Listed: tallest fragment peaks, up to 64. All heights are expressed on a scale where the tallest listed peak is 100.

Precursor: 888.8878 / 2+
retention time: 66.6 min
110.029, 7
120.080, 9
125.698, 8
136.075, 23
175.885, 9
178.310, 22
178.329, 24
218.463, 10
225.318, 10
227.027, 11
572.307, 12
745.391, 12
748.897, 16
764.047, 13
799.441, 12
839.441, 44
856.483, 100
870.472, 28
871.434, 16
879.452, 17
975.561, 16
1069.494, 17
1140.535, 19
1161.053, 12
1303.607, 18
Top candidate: NTEEYADDPFTATFR [0.90]
Modified residues: none | Formula: C78H109N19O29 | Monoisotopic mass: 1775.7639 Da | Precursor error: -1.6 ppm | Matched intensity: 27% | Backbone bonds with an ion: 4 of 14 | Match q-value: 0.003 | Measured neutral mass: 1775.761 Da
Fragment assignments: 120.080 -> imm. F, 136.075 -> imm. Y, 839.441 -> y7, 1069.494 -> y9, 1140.535 -> y10, 1303.607 -> y11

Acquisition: Organisms in this study: Yarrowia lipolytica and Rhodotorula toruloides. Conditions of this sample: strain: IFO0880; material: cells; method: label-free data-dependent acquisition, Orbitrap Fusion Lumos. The proteins had been digested by trypsin. Precursor fragmentation: HCD.